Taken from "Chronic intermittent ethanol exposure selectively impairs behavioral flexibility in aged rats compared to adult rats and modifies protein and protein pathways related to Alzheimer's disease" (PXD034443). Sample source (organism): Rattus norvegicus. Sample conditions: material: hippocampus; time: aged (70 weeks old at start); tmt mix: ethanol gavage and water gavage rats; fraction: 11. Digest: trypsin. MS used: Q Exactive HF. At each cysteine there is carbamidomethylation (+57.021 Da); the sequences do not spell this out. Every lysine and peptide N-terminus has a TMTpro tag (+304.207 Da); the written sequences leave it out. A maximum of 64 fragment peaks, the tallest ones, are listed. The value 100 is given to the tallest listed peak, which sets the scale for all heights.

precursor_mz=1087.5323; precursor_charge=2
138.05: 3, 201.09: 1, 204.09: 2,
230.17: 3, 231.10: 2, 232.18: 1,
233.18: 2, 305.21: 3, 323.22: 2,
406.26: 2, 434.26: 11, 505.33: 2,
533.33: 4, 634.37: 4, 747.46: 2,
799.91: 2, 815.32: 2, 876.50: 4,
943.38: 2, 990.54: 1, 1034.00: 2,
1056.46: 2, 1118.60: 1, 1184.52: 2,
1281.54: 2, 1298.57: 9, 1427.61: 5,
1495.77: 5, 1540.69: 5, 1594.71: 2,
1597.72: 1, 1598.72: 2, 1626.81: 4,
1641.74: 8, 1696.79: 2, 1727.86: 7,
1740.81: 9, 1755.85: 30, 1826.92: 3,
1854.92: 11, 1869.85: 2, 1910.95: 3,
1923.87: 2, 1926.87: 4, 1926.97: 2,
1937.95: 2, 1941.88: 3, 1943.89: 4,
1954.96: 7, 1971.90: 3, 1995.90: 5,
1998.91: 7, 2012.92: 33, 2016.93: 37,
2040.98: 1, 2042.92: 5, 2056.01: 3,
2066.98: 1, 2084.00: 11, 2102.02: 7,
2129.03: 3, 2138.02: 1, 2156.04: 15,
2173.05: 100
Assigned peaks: no ion series assigned
Candidate sequences: none found
Observed mass: 2173.050 Da